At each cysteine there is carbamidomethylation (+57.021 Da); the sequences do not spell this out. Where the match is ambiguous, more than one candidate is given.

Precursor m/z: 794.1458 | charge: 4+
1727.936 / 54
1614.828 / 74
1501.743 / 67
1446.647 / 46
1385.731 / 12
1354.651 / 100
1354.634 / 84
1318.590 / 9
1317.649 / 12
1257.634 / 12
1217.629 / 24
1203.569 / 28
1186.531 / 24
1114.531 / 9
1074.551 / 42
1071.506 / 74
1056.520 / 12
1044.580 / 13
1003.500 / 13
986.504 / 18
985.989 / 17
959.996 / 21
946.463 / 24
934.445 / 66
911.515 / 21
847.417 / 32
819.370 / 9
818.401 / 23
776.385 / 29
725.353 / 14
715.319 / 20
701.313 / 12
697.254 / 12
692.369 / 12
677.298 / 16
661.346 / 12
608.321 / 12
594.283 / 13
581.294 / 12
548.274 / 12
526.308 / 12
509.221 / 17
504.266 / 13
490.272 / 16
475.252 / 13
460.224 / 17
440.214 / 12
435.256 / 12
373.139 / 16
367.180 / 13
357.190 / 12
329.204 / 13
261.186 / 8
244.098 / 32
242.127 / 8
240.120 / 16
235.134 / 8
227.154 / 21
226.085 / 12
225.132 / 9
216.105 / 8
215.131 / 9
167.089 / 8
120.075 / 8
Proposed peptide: KGGFLGEEQGAENELLFPSVHSAVEAACAR
Conf.: 0.90
Chemical formula: C137H213N39O46S
Calculated mass: 3172.5248 Da
Mass error: +9.2 ppm
Explained intensity: 49%
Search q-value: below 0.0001
Taxon: Mus musculus
Precursor neutral mass: 3172.554 Da
Stretches of unproven order: K1-E8, A11-E12, N13-E14, P18-V20, E25-R30
Labelled peaks: 677.298 y6, 776.385 y7 +V, 847.417 y8 +A, 934.445 y9 +S, 1071.506 y10 +H, 1354.651 y13 +PSV, 1501.743 y14 +F, 1614.828 y15 +L, 985.989 y18++ +NEL, 1114.531 y21++ +GAE, 818.401 b8, 946.463 b9 +Q, 1003.500 b10 +G, 1203.569 b12 +AE, 1446.647 b14 +NE, 225.132 b3-H2O, 1056.520 b11-H2O, 1186.531 b12-NH3, 715.319 b14-NH3++, 373.139 ENE internal

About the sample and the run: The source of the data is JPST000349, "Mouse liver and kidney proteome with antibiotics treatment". The analysed material came from Mus musculus. The sample: material: liver. Protein digestion was performed with trypsin. Instrument for these spectra: TripleTOF 5600.